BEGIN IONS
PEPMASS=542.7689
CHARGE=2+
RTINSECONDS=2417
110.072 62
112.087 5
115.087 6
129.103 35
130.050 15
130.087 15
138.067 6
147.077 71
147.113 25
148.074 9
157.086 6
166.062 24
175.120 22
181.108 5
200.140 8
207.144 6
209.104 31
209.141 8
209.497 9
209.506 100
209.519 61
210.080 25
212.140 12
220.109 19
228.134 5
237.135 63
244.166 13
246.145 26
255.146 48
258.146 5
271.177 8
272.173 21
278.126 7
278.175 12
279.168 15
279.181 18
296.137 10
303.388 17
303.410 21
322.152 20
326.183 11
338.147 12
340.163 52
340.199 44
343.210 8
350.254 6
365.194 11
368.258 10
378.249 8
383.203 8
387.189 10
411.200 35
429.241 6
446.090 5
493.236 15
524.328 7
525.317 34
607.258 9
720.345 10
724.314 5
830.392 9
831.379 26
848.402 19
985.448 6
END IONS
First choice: VHQLSDEEK
Estimated probability: 0.99
PTMs: none | Elemental formula: C45H73N13O18 | Theoretical neutral mass: 1083.5197 Da | Explained intensity: 25% | Source protein: von Willebrand factor A domain-containing protein 8 (c12.2, M9PHH0) | Position in protein: 1095-1103 | Taxon: Drosophila melanogaster | Precursor neutral mass: 1083.523 Da | Order not fixed by the main ion series: S5-E8
Fragment ions:
mz,ion
147.113,y1
607.258,y5
720.345,y6
848.402,y7
493.236,y8^2+
237.135,b2
365.194,b3
129.103,y1-H2O
130.087,y1-NH3
258.146,y2-H2O
387.189,y3-H2O
830.392,y7-H2O
831.379,y7-NH3
209.141,a2
110.072,imm H

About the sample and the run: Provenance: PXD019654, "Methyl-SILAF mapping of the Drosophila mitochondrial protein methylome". The sample was prepared from Drosophila melanogaster. Protein digestion was performed with trypsin. Tandem mass spectra were obtained by HCD.